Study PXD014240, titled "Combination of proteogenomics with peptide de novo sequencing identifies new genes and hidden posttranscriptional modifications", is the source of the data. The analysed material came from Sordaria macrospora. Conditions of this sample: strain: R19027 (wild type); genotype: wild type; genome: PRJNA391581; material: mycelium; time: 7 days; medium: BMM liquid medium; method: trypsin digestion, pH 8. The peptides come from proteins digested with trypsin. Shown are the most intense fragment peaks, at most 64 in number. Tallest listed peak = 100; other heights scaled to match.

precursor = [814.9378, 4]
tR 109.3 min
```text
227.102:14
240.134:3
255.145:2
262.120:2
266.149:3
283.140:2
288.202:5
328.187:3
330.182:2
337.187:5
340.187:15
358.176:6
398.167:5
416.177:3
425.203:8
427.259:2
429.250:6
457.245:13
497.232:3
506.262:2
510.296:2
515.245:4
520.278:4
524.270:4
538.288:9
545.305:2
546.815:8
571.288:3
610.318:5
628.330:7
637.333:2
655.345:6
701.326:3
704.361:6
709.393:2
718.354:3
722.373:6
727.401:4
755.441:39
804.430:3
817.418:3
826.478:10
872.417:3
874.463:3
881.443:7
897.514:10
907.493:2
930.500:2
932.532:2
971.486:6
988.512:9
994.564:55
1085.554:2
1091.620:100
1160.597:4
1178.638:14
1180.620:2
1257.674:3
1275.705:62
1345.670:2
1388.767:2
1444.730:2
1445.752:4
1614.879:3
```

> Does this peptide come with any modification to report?
Modifications to report: none.

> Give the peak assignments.
288.202 y2
545.305 y4
755.441 y6
826.478 y7
897.514 y8
994.564 y9
1091.620 y10
1178.638 y11
1275.705 y12
1388.767 y13
1614.879 y15
416.177 b5
515.245 b6
628.330 b7
727.401 b8
874.463 b9
988.512 b10
1085.554 b11
1345.670 b13
1444.730 b14
1257.674 y12-18
283.140 b4-18
398.167 b5-18
497.232 b6-18
610.318 b7-18
709.393 b8-18
971.486 b10-17
227.102 internal-PE
240.134 internal-PAA
262.120 internal-FN
266.149 internal-PPA
328.187 internal-DVL
337.187 internal-PPAA
340.187 internal-PEL
358.176 internal-PPY
425.203 internal-PTPE
457.245 internal-PPYV
524.270 internal-PELPS
538.288 internal-PTPEL
655.345 internal-PPYVPT

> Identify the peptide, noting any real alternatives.
GGSVDVLVFNPPYVPTPELPSPPAAPLQELR [0.99]

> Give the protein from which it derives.
Uncharacterized protein (SMACR_00434, A0A8S8ZMK9), residues 112 to 142.

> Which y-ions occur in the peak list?
y2, y4, y6, y7, y8, y9, y10, y11, y12, y13 and y15.

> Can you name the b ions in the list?
b5, b6, b7, b8, b9, b10, b11, b13 and b14.

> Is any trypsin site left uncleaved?
None.